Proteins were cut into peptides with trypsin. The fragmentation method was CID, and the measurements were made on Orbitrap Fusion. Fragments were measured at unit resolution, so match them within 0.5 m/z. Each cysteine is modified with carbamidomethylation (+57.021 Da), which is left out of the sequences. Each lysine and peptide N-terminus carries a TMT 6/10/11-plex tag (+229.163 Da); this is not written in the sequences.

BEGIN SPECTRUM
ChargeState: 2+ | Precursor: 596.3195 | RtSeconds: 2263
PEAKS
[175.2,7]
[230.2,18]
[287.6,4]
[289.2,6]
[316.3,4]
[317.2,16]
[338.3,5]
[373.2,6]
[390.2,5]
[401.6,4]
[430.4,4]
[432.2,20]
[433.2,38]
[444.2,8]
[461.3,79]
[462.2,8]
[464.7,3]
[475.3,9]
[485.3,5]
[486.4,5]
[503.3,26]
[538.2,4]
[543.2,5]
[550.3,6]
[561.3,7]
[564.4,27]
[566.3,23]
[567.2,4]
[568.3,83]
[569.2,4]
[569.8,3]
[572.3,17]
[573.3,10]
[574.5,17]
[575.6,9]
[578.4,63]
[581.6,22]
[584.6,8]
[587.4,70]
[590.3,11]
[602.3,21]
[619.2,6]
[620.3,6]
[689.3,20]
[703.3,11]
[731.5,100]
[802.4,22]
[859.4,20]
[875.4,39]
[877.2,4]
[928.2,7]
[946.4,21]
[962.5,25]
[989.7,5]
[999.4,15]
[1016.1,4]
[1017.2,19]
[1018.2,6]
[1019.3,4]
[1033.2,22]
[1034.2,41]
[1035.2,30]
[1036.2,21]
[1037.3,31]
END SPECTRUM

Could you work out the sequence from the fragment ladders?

Neutral precursor mass: 1190.624 Da, from m/z 596.3195 at charge 2+.

y series, read from the C-terminus, starting from water plus a proton (19.018):
y1 175.2: +156.2 = R
y? 390.2: +215.0 = a gap consistent with N + T, or Q + S
y? 461.3: +71.1 = A
y? 590.3: +129.0 = E
y? 689.3: +99.0 = V
y? 875.4: +186.1 = W
Beyond the last y ion, up to the whole peptide (MH+): 316.2 = S with the terminal +229.16

Here is the b series, read from the N-terminus and starting from a proton (1.007):
b1 317.2: +316.2 = S with the terminal +229.16
b2 503.3: +186.1 = W
b3 602.3: +99.0 = V
b5 802.4: +200.1 = a gap consistent with A + E, or L/I + S, or T + V
b6 859.4: +57.0 = G
b7 946.4: +87.0 = S
The last b ion falls 227.2 short of MH+ minus water, which corresponds to a gap consistent with A + R, or L/I + N, or Q + V

Given the precursor mass, the b ion at 946.4 and the y ion at 175.2 break bonds that are 71.0 apart: A

Calculated mass 1190.625 Da; matched peptide SWVEAGSAR.

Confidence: near certain
Annotated peaks:
- 175.2: y1
- 289.2: a1
- 317.2: b1
- 373.2: y4-17
- 390.2: y4
- 444.2: y5-17
- 461.3: y5
- 462.2: y5 isotope
- 475.3: a2
- 485.3: b2-18
- 503.3: b2
- 572.3: y6-18
- 587.4: precursor-18^2
- 590.3: y6
- 602.3: b3
- 689.3: y7
- 802.4: b5
- 859.4: b6
- 875.4: y8
- 946.4: b7
- 999.4: b8-18